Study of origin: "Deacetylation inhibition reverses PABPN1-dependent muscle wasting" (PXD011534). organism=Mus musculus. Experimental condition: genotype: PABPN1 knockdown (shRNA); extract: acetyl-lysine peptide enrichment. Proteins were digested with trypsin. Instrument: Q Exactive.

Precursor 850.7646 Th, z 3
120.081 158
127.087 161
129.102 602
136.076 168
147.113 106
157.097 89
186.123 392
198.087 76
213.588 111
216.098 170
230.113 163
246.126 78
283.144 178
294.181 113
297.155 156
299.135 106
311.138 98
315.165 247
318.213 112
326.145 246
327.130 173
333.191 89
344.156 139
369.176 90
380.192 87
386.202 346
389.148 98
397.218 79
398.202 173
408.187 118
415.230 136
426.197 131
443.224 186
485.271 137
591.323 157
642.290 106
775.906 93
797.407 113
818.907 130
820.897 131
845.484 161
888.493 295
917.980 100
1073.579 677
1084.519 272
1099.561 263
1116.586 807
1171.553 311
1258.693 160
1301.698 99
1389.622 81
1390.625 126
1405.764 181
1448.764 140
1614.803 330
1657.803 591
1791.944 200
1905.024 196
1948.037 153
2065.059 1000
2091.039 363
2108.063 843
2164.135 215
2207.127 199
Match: AGTNVC[Carbamidomethyl]LDATVFGKPMPTVSWK[Carbamyl]K [90%]
Chemical formula: C113H180N30O33S2
Calculated mass: 2549.2771 Da
Error: -2.0 ppm
Backbone bonds with an ion: 12 of 22
Protein: Titin (Ttn, A2ASS6)
Protein positions: 21098-21120
Measured neutral mass: 2549.272 Da
Fragment annotation:
120.081 158 "imm. F"
127.087 161 "?"
129.102 602 "y1-18"
136.076 168 "?"
147.113 106 "y1"
157.097 89 "?"
186.123 392 "?"
198.087 76 "?"
213.588 111 "?"
216.098 170 "?"
230.113 163 "b3"
246.126 78 "?"
283.144 178 "?"
294.181 113 "?"
297.155 156 "TNV-18 internal"
299.135 106 "?"
311.138 98 "?"
315.165 247 "TNV internal"
318.213 112 "y2"
326.145 246 "b4-18"
327.130 173 "b4-17"
333.191 89 "FGK internal"
344.156 139 "b4"
369.176 90 "?"
380.192 87 "?"
386.202 346 "?"
389.148 98 "C[Carbamidomethyl]LD internal"
397.218 79 "?"
398.202 173 "?"
408.187 118 "?"
415.230 136 "a5"
426.197 131 "b5-17"
443.224 186 "b5"
485.271 137 "?"
591.323 157 "y4"
642.290 106 "?"
775.906 93 "?"
797.407 113 "?"
818.907 130 "?"
820.897 131 "?"
845.484 161 "?"
888.493 295 "y7"
917.980 100 "y16^2"
1073.579 677 "?"
1084.519 272 "?"
1099.561 263 "y9-17"
1116.586 807 "y9"
1171.553 311 "?"
1258.693 160 "?"
1301.698 99 "y11"
1389.622 81 "?"
1390.625 126 "?"
1405.764 181 "?"
1448.764 140 "y12"
1614.803 330 "?"
1657.803 591 "?"
1791.944 200 "?"
1905.024 196 "?"
1948.037 153 "y17"
2065.059 1000 "?"
2091.039 363 "y18-17"
2108.063 843 "y18"
2164.135 215 "?"
2207.127 199 "y19"